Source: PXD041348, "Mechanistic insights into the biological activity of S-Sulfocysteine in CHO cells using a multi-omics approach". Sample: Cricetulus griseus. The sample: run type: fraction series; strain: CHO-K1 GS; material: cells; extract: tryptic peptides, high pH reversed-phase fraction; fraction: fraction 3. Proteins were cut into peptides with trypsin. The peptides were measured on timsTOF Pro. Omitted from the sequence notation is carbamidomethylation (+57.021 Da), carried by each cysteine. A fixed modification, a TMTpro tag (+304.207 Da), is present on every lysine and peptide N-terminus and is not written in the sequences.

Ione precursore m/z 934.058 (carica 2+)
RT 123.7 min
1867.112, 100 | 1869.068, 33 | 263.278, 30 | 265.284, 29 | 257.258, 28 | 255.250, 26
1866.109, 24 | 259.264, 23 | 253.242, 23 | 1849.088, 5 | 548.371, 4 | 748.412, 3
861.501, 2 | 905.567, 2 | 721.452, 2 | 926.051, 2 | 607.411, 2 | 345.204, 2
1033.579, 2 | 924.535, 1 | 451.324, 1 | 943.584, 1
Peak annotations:
- 1867.112: prec
- 748.412: b4
- 861.501: b5
- 905.567: y6
- 721.452: y4
- 607.411: y3
- 1033.579: b7
- 451.324: y1
ID: SDQILTAINGVK, strong
Mods: only the fixed ones; Formula: C70[13C]14H145N17[15N]4O25; Monoisotopic mass: 1866.1072 Da; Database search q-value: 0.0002; Measured neutral mass: 1866.101 Da